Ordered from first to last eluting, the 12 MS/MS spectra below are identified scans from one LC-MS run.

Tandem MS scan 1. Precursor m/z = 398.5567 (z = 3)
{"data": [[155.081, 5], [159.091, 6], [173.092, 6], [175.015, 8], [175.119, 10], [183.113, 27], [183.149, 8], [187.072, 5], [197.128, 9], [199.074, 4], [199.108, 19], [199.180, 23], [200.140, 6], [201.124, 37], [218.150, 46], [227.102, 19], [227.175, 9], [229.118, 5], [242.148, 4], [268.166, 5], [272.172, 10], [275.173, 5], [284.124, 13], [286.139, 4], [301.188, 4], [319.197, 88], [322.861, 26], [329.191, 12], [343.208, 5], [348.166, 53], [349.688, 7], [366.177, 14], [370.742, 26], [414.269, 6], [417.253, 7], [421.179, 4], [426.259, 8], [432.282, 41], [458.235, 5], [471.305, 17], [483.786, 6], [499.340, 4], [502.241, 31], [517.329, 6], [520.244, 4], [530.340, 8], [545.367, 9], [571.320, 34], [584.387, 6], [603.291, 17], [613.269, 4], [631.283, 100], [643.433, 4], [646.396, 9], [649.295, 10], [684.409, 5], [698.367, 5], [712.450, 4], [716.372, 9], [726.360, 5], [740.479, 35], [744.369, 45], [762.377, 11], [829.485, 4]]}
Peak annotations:
155.081  PG internal
173.092  TA internal
187.072  GE internal
199.180  LI-CO internal
200.140  y2-H2O
201.124  a2
218.150  y2
227.175  LI internal
229.118  b2
284.124  PGE internal
301.188  y3-H2O
319.197  y3
329.191  y6-NH3 2+
348.166  b3-H2O
366.177  b3
414.269  y4-H2O
421.179  HPGE internal
432.282  y4
502.241  b5-H2O
545.367  y5
631.283  b6-H2O
649.295  b6
744.369  b7-H2O
762.377  b7
Candidate: EVHPGELITAK 99%
Formula: C53H88N14O17 | Calculated mass: 1192.6452 Da | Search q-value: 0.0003

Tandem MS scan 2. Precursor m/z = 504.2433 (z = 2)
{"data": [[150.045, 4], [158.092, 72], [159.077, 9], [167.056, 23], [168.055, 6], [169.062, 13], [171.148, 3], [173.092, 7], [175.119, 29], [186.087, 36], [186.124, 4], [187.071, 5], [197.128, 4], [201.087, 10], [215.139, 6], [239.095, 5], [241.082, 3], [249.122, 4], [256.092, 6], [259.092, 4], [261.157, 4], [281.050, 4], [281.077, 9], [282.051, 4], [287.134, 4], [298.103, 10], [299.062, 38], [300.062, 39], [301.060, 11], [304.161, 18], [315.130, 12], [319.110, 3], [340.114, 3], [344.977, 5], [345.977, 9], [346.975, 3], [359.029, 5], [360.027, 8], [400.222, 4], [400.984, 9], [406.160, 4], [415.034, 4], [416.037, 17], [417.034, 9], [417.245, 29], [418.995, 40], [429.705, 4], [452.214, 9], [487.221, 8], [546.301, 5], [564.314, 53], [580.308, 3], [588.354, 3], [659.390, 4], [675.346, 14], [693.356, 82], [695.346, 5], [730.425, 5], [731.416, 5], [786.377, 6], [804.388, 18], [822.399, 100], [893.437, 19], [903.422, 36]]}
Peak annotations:
158.092  a2
169.062  b2-NH3
173.092  AE-CO internal
175.119  y1
186.087  b2
201.087  AE internal
241.082  EE-H2O internal
259.092  EE internal
287.134  a3
298.103  b3-NH3
304.161  y2
315.130  b3
400.222  y3-NH3
406.160  EEF internal
417.245  y3
546.301  y4-H2O
564.314  y4
675.346  y5-H2O
693.356  y5
804.388  y6-H2O
822.399  y6
893.437  y7
Candidate: NAEEFLER 99%
Formula: C43H66N12O16 | Calculated mass: 1006.4720 Da | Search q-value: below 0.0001

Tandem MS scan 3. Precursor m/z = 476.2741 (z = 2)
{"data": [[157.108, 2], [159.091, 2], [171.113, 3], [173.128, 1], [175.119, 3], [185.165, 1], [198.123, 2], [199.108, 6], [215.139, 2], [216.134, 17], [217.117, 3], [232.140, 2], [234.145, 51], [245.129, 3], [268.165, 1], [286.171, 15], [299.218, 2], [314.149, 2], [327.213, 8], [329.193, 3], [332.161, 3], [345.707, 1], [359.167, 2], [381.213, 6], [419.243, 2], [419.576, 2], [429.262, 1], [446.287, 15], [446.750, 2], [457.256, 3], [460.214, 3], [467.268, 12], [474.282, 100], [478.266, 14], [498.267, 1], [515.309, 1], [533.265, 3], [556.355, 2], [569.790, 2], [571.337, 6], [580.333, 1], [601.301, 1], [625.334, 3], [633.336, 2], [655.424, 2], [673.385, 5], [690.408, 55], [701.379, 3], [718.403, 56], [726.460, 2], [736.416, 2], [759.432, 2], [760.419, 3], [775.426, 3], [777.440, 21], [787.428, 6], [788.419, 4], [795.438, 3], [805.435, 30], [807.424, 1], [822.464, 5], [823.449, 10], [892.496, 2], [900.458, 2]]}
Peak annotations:
171.113  GI internal
216.134  y2-H2O
217.117  y2-NH3
234.145  y2
245.129  FP internal
286.171  b5 2+
299.218  a3
314.149  PFS-H2O internal
327.213  b3
332.161  PFS internal
381.213  y3
446.287  a4
457.256  b4-NH3
467.268  parent-H2O 2+
474.282  b4
478.266  y4
571.337  b5
625.334  y5
690.408  a6
701.379  b6-NH3
718.403  b6
777.440  a7
787.428  b7-H2O
795.438  y7
805.435  b7
Candidate: RGIFPFSK 99%
Formula: C46H70N12O10 | Calculated mass: 950.5338 Da | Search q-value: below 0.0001
Likely co-fragmented peptide: GDPEGFVAVVKPGR [z=3] - y1 175.119, y2 232.140, y3 329.193, y5 556.355, y6 655.424, y7 726.460

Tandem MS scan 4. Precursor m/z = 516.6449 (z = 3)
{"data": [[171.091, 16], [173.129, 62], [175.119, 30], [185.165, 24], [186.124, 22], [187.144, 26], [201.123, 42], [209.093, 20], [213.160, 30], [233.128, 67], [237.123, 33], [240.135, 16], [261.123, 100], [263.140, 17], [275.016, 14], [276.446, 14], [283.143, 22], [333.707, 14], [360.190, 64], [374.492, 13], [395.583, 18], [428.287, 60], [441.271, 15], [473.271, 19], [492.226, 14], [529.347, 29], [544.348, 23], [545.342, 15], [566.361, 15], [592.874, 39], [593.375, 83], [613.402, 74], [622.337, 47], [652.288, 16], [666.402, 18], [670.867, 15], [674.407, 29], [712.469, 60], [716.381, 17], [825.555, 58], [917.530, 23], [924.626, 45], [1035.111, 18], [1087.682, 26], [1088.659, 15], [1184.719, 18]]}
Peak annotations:
173.129  a2
201.123  b2
360.190  PYV internal
395.583  y11 3+
428.287  y4
544.348  y10 2+
592.874  y11 2+
613.402  y6
674.407  y12 2+
712.469  y7
825.555  y8
924.626  y9
1087.682  y10
Candidate: VTYPYVLVGKPAIK 99%
Formula: C76H122N16O18 | Calculated mass: 1546.9123 Da | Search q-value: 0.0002

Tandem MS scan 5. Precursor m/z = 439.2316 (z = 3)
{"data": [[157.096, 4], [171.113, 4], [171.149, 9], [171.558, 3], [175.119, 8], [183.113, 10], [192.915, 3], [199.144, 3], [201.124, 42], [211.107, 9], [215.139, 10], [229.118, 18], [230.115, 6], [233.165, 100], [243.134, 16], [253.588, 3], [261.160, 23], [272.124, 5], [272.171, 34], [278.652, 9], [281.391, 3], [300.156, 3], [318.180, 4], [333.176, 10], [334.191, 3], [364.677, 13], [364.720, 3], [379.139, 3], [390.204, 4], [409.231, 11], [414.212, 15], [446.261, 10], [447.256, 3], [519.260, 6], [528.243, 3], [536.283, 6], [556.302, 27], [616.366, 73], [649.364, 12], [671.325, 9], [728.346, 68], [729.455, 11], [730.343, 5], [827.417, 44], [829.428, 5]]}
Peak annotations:
157.096  VG internal
171.149  VV-CO internal
175.119  y1
199.144  VV internal
201.124  EV-CO internal
211.107  EV-H2O internal
215.139  LE-CO internal
229.118  EV internal
233.165  a2
243.134  LE internal
261.160  b2
272.124  VGD internal
272.171  y2
278.652  y4 2+
364.677  y6 2+
390.204  b3
409.231  y3
414.212  y7 2+
519.260  y9-H2O 2+
556.302  y4
671.325  y5
728.346  y6
827.417  y7
Candidate: FLEVVGDFHPR 99%
Formula: C62H90N16O16 | Calculated mass: 1314.6721 Da | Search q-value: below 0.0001
Likely co-fragmented peptide: FLGILGEK [z=2] - b3 318.180, y3 333.176, y4 446.261, y6 616.366, y7 729.455

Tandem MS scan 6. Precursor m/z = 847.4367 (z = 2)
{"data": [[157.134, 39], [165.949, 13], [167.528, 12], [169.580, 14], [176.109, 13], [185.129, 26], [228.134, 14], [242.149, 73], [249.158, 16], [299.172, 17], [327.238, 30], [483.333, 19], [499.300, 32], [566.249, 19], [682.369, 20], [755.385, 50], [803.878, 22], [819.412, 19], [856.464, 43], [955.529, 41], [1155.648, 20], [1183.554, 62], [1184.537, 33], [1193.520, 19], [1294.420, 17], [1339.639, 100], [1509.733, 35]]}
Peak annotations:
157.134  a2
185.129  b2
228.134  GIG internal
242.149  b3
682.369  y5
755.385  y13 2+
819.412  y6
1183.554  y9
1339.639  y11
1509.733  y13
Candidate: AIGIGVSNYHYC[Carbamidomethyl]LVK 90%
Formula: C77H120N20O21S | Calculated mass: 1692.8658 Da | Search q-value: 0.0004

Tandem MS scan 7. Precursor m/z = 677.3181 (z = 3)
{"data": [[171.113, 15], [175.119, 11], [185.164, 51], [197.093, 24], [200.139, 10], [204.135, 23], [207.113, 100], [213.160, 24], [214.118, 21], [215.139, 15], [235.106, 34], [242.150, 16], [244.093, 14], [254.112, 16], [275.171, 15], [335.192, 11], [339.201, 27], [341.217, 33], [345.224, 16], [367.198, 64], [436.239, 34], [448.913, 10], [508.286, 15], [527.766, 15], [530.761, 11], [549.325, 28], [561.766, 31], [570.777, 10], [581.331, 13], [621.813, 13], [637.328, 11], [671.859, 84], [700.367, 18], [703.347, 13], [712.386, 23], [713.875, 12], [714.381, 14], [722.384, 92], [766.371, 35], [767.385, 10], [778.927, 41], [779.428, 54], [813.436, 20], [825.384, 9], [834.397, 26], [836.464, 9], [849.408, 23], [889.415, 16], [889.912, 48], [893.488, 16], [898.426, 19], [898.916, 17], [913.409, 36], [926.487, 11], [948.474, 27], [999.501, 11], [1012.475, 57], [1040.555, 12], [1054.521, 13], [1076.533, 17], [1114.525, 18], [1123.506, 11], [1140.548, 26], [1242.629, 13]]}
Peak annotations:
207.113  a2
235.106  b2
335.192  y3
436.239  y4
549.325  y5
621.813  y11 2+
703.347  y12 2+
712.386  y6
813.436  y7
825.384  y14-H2O 2+
834.397  y14 2+
889.415  y15-H2O 2+
889.912  y15-NH3 2+
898.426  y15 2+
999.501  y9
1114.525  y10
1242.629  y11
Candidate: AYQDFYKDDATYLTSTK 99%
Formula: C92H132N20O32 | Calculated mass: 2028.9317 Da | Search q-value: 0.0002

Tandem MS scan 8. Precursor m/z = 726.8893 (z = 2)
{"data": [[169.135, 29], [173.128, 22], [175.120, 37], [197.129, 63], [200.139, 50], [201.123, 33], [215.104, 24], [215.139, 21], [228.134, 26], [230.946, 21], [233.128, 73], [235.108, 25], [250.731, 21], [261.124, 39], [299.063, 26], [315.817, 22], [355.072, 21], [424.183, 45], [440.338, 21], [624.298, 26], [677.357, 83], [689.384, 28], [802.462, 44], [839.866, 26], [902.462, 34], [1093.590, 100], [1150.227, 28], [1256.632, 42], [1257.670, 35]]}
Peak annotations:
169.135  a2
197.129  b2
677.357  y11 2+
689.384  y6
802.462  y7
1093.590  y9
Candidate: VPYYQLSENLVK 90%
Formula: C68H105N15O20 | Calculated mass: 1451.7660 Da | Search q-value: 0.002

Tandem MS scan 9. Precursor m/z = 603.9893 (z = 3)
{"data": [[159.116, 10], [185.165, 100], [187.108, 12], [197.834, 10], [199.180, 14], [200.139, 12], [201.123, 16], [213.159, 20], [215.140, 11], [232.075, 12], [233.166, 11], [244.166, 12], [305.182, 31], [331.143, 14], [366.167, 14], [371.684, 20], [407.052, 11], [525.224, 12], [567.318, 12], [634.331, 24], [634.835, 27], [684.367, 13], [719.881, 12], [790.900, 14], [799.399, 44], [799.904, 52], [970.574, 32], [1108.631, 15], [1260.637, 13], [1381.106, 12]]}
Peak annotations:
185.165  a2
200.139  y2-H2O
201.123  y2-NH3
213.159  b2
232.075  C[Carbamidomethyl]A internal
305.182  y3
331.143  VC[Carbamidomethyl]A internal
634.331  y11 2+
634.835  y11 2+ isotope
790.900  y14-NH3 2+
799.399  y14 2+
799.904  y14 2+ isotope
970.574  y9
Candidate: LVC[Carbamidomethyl]AVC[Carbamidomethyl]HGPWVLISAK 90%
Formula: C82H132N22O20S2 | Calculated mass: 1808.9430 Da | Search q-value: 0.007

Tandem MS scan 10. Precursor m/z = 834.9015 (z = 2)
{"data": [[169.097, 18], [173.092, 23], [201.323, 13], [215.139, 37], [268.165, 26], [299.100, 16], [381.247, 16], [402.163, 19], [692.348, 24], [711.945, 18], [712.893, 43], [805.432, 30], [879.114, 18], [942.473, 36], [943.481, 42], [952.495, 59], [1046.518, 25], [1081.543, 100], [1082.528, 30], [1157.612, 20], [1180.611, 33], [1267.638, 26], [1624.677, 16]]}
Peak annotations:
173.092  b2
402.163  b4
692.348  y6
805.432  y7
952.495  y8
1081.543  y9
1180.611  y10
1267.638  y11
Candidate: ATNDSVEFLEDTVTK 99%
Formula: C71H113N17O29 | Calculated mass: 1667.7890 Da | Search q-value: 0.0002

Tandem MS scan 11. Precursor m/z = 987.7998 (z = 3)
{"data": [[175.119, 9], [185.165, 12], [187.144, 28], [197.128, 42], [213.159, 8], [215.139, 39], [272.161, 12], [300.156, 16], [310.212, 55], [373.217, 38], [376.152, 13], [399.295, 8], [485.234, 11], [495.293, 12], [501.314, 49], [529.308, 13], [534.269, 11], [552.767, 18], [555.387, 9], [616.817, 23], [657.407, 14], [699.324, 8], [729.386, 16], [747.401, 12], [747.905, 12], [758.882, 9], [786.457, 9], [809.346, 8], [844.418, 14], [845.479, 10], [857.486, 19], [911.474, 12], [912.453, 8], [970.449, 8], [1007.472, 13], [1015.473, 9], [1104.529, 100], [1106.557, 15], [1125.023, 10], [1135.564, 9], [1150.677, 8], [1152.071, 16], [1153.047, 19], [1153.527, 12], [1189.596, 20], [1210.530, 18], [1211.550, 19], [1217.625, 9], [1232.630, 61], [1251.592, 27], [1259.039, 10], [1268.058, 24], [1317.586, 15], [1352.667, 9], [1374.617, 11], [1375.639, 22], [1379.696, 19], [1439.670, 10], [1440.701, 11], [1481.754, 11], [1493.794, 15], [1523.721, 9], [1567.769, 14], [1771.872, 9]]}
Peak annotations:
185.165  LV-CO internal
187.144  a2
197.128  b2-H2O
213.159  LV internal
215.139  b2
310.212  b3-H2O
376.152  PYD internal
501.314  y4
616.817  y11 2+
657.407  y6
786.457  y7
857.486  y8
1015.473  y18 2+
1135.564  y10
1153.047  y21 2+
1210.530  y22 2+
1232.630  y11
1259.039  y23-H2O 2+
1268.058  y23 2+
1317.586  y24 2+
1379.696  y12
1567.769  y14
1771.872  y16
Candidate: ITLVDDGSMEEGFSTFPYDAEGVPTRK 99%
Formula: C130H197N31O46S | Calculated mass: 2960.3750 Da | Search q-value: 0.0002

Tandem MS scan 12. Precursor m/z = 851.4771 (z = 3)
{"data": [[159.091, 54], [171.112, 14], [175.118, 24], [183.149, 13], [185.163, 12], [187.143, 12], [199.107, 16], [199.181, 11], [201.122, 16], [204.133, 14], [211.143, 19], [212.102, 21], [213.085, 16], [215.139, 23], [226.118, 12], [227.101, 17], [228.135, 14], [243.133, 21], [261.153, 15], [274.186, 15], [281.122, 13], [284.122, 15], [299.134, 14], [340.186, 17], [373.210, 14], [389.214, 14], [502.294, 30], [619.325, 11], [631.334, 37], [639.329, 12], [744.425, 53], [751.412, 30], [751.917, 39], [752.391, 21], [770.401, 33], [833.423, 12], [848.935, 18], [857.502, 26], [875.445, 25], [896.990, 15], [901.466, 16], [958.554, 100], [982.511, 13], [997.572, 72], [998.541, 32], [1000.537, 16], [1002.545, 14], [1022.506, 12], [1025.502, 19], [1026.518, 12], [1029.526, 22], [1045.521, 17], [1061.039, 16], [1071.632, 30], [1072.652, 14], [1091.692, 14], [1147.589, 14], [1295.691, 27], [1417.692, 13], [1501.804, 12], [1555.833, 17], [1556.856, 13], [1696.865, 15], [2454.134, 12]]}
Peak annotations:
159.091  immonium W
211.143  b2-NH3
261.153  y2
281.122  PNS-H2O internal
299.134  PNS internal
389.214  y3
502.294  y4
631.334  y5
744.425  y6
857.502  y7
958.554  y8
997.572  b9
1071.632  y9
1295.691  b12
1555.833  y13
Candidate: KVPPFVETVPNSWITLIELQNK 90%
Formula: C120H190N28O33 | Calculated mass: 2551.4050 Da | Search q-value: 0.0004

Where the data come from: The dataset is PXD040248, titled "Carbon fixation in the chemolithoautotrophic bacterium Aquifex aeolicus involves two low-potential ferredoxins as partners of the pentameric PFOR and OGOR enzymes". Sample species: Aquifex aeolicus. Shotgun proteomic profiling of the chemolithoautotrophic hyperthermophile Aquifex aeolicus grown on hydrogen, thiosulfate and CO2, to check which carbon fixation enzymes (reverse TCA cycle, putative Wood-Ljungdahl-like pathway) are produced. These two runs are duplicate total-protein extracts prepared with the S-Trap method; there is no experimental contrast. Protease: trypsin. Fragmentation was carried out by HCD, with Q Exactive as the instrument.